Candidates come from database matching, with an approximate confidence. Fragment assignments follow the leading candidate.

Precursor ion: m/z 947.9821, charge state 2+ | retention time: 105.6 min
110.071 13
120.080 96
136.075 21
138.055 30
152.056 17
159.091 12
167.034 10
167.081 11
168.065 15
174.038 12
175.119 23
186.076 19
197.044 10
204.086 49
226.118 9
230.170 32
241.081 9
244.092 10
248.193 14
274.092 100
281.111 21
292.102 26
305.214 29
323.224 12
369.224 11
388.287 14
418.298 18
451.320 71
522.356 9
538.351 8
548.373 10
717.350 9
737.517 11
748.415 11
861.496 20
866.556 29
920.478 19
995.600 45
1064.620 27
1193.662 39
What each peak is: y1 +K(+304.21) (451.320) | y2 +P (548.373) | b1 +(+304.21)-K(+304.21) (737.517) | b2 +E (866.556) | intact tag (305.214)
Best candidate: (+304.21)-K(+304.21)ES(+79.97)S(+79.97)M(+15.99)PK(+304.21)
Chance of being right: 90%
Modified residues: a TMTpro tag on the N-terminus, a TMTpro tag on K1, phosphorylation on S3, phosphorylation on S4, oxidation on M5 and a TMTpro tag on K7 | Monoisotopic mass: 1893.9494 Da | Precursor mass error: +0.1 ppm | Intensity explained: 16% | Bond coverage: 4 of 6 | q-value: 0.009 | Protein: Apoptotic chromatin condensation inducer in the nucleus (Acin1, Q9JIX8) | Position in protein: 812-818 | Taxon: Mus musculus | Measured neutral mass: 1893.950 Da

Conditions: The sample is from Mus musculus. The sample: material: chondrocytes; extract: phosphopeptide enriched (Fe-NTA); fraction: 12. Proteolysis: trypsin. For these measurements the instrument was Orbitrap Fusion Lumos.